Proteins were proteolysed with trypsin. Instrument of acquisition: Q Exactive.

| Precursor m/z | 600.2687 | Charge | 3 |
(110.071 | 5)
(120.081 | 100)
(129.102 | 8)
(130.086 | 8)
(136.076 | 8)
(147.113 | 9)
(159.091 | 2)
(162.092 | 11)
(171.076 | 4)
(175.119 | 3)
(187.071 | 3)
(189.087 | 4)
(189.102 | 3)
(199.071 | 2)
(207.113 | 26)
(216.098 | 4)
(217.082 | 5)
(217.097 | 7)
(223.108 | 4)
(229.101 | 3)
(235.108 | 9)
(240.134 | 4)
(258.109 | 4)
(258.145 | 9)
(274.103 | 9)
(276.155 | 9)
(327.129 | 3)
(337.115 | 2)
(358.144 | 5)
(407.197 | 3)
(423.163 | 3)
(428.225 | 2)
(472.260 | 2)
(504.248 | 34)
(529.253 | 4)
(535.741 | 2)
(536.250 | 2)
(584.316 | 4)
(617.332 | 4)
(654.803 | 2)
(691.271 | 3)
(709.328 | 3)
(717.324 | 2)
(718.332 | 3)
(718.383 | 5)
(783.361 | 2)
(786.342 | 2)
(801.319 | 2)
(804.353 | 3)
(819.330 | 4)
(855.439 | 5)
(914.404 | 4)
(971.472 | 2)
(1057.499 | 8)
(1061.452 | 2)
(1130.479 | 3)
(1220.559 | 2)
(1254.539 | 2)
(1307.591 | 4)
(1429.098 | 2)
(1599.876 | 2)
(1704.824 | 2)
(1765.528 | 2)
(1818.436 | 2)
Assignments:
m/z 110.071: H immonium
m/z 120.081: F immonium
m/z 129.102: y1-H2O
m/z 130.086: y1-NH3
m/z 136.076: Y immonium
m/z 147.113: y1
m/z 187.071: internal EG
m/z 189.087: internal SE-CO
m/z 199.071: internal SE-H2O
m/z 207.113: a2
m/z 216.098: internal GAS
m/z 217.082: internal SE
m/z 217.097: b2-H2O
m/z 229.101: internal PM
m/z 235.108: b2
m/z 258.109: internal EGA
m/z 258.145: y2-H2O
m/z 274.103: internal SEG
m/z 276.155: y2
m/z 358.144: internal PME
m/z 407.197: y3
m/z 428.225: y7(2+)
m/z 504.248: y4
m/z 529.253: y9(2+)
m/z 617.332: y5
m/z 709.328: y13-H2O(2+)
m/z 718.332: y13(2+)
m/z 718.383: y6
m/z 855.439: y7
m/z 1057.499: y9
m/z 1220.559: y10
m/z 1307.591: y11
ID: FSEGASYSDHTLPMEK (confidence 99%)
Formula: C78H115N19O28S
Calculated monoisotopic mass: 1797.7880 Da
Intensity explained: 77%
Cleavages seen: 12 of 15
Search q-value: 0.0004
Order taken from the database: F1-S2, G4-A5, S8-D9